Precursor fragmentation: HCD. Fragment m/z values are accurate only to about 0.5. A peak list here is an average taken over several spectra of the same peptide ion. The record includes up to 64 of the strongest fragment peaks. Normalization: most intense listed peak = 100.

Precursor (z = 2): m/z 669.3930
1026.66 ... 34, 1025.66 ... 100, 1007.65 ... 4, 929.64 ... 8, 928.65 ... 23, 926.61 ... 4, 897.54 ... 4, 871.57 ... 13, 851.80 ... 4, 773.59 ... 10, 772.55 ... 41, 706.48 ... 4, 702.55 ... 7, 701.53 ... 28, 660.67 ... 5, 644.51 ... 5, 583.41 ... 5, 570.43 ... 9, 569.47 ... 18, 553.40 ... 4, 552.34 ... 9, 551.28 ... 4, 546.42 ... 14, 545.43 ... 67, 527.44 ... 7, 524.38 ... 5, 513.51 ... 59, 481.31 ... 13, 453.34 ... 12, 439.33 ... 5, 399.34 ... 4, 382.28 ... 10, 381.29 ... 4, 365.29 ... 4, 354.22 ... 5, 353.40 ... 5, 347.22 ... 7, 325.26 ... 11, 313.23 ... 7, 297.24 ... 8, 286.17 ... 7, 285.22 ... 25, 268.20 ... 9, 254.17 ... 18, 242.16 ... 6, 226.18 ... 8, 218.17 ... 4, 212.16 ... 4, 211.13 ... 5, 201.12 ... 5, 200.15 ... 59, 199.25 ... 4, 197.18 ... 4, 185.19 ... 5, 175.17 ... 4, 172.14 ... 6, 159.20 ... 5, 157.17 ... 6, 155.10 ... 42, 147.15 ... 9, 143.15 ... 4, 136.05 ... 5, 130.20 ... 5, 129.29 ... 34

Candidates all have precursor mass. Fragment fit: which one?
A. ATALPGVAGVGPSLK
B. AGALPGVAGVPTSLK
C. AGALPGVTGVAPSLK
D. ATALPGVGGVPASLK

Pick B, AGALPGVAGVPTSLK. The matched b and y ions number 3 for A, 14 for B, 11 for C and 3 for D.

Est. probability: 0.99
Fragment assignments:
147.15 → y_1
347.22 → y_3
545.43 → y_5
644.51 → y_6
701.53 → y_7
772.55 → y_8
871.57 → y_9
928.65 → y_10
1025.66 → y_11
513.51 → y_11^2+
129.29 → b_2
200.15 → b_3
313.23 → b_4
527.44 → y_5-18
1007.65 → y_11-18
172.14 → a_3
285.22 → a_4
382.28 → a_5
439.33 → a_6
660.67 → p-18^2+
546.42 → y_5 13C
702.55 → y_7 13C
773.59 → y_8 13C
929.64 → y_10 13C
1026.66 → y_11 13C